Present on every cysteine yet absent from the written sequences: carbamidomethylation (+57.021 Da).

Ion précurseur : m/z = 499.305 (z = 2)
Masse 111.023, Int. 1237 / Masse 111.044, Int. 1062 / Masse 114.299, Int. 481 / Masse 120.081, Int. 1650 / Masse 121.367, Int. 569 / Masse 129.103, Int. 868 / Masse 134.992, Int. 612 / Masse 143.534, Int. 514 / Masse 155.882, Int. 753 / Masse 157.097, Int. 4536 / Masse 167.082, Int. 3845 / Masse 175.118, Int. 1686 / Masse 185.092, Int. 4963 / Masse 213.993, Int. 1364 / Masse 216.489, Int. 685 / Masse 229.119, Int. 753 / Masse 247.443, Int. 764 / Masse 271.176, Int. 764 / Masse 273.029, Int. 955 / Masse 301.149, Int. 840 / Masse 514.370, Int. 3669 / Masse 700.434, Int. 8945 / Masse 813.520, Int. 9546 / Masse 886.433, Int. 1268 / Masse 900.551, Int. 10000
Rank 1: PSLGELLLR (0.99)
Modifications: none
Elemental formula: C45H80N12O13
Monoisotopic mass: 996.5968 Da
From protein: FHF complex subunit HOOK-interacting protein 1B (FHIP1B, Q8N612)
Residues whose order the peaks leave open: G4-E5
Peak labels: {"175.12": "y1", "514.37": "y4", "700.43": "y6", "813.52": "y7", "900.55": "y8", "185.09": "b2", "271.18": "y2-NH3", "167.08": "b2-H2O", "157.10": "a2"}

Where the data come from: Sample origin: Homo sapiens. Enzyme: trypsin. Fragmentation technique: HCD.